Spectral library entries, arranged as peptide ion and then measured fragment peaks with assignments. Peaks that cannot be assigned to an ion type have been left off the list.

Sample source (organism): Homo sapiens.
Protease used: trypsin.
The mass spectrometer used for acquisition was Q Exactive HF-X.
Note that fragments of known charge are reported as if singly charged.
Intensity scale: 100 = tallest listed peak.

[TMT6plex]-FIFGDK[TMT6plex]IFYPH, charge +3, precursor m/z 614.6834
1166.698 | 100.0 b6; 120.081 | 76.6 F immonium; 1279.782 | 72.1 b7; 156.077 | 59.3 y1; 1426.851 | 54.2 b8;
230.170 | 50.3 tag ion; 235.119 | 46.7 y2-H2O; 253.130 | 44.3 y2; 1251.787 | 42.2 a7; 1398.855 | 38.3 a8;
1561.920 | 29.3 a9; 110.071 | 26.3 H immonium; 809.440 | 24.9 b5; 136.076 | 23.0 Y immonium; 490.323 | 21.0 b2;
377.239 | 20.2 b1; 1589.914 | 8.3 b9; 637.391 | 6.9 b3; 1138.704 | 6.7 a6; 349.243 | 6.0 a1;
530.314 | 4.9 int. GDK[TMT6plex]; 462.328 | 4.2 a2
Probability: 99%